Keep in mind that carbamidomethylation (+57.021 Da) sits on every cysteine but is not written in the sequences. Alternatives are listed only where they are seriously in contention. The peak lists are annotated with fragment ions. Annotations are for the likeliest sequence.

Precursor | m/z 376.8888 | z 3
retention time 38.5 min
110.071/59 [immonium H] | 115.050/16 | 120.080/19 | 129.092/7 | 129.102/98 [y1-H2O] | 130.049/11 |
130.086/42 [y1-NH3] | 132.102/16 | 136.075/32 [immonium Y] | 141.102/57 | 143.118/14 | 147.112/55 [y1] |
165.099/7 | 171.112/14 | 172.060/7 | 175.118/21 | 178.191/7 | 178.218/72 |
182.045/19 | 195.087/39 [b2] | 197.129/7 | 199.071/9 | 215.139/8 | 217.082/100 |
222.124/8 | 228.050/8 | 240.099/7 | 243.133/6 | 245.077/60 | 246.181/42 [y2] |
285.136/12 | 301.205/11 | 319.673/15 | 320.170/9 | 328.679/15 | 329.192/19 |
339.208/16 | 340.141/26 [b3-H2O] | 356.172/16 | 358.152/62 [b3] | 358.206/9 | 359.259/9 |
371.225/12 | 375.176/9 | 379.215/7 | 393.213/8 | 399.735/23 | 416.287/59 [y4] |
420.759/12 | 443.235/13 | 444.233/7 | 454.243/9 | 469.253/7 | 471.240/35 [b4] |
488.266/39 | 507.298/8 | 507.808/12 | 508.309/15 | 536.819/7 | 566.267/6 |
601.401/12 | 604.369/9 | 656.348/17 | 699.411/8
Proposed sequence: HGYIK(+114.04)GIVK, probability 99%
Modified residues: a diglycine remnant of ubiquitin on K5 | Molecular formula: C52H85N15O13 | Theoretical neutral mass: 1127.6451 Da | Precursor mass error: -0.5 ppm | Cleavages seen: 6 of 8 | Protein match: Large ribosomal subunit protein uL2 (RPL8, P62917) | Protein positions: 38-46

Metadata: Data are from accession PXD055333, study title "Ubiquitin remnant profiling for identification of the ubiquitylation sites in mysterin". The biological source of the sample is Homo sapiens. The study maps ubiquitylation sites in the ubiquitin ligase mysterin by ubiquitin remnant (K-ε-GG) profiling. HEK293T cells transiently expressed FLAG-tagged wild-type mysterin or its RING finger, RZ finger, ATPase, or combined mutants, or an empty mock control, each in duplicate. Experimental condition: strain: HEK293T; material: cells; genotype: mysterin wild type overexpression; extract: K-ε-GG ubiquitin remnant peptide enrichment. The digest was prepared with trypsin. The measurements used Orbitrap Fusion Lumos as the mass spectrometer and HCD for fragmentation.